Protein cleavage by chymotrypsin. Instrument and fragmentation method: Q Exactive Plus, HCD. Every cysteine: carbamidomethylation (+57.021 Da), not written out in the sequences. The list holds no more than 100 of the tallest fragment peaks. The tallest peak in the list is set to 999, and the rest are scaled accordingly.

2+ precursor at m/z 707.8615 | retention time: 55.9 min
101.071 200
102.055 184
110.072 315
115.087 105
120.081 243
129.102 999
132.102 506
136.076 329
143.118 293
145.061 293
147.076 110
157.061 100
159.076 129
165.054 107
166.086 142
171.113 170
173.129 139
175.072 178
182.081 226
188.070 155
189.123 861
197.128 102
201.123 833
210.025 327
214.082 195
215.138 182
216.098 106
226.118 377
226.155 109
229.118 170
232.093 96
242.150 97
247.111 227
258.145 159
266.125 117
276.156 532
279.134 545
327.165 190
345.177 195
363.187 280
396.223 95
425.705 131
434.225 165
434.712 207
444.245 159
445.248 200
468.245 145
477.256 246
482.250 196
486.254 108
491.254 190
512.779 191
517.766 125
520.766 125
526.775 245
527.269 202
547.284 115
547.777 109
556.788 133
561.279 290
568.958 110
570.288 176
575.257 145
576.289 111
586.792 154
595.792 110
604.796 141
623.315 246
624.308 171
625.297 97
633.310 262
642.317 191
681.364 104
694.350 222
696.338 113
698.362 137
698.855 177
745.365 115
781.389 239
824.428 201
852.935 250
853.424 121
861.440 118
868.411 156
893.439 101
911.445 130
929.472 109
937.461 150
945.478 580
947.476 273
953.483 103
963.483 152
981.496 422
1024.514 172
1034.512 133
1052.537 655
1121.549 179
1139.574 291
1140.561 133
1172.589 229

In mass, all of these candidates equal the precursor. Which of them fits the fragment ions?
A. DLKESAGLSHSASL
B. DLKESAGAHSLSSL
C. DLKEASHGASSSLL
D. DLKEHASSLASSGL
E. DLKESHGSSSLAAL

Answer: D
Matching b and y ions: 5 for A, 5 for B, 6 for C, 20 for D and 5 for E.

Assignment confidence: 0.99
Fragment matches:
132.102 → y1
189.123 → y2
276.156 → y3
363.187 → y4
434.225 → y5
929.472 → y10
229.118 → b2
486.254 → b4
623.315 → b5
694.350 → b6
781.389 → b7
868.411 → b8
434.712 → b8++
981.496 → b9
491.254 → b9++
1052.537 → b10
526.775 → b10++
1139.574 → b11
570.288 → b11++
642.317 → b13++
171.113 → y2-H2O
258.145 → y3-H2O
345.177 → y4-H2O
468.245 → b4-H2O
425.705 → b8-H2O++
963.483 → b9-H2O
482.250 → b9-H2O++
517.766 → b10-H2O++
1121.549 → b11-H2O
561.279 → b11-H2O++
604.796 → b12-H2O++
633.310 → b13-H2O++
201.123 → a2
698.855 → p-H2O++
145.061 → internal SG
147.076 → internal SS-CO
157.061 → internal SS-H2O
159.076 → internal AS
175.072 → internal SS
214.082 → internal SSG-H2O
232.093 → internal SSG
102.055 → imm E
110.072 → imm H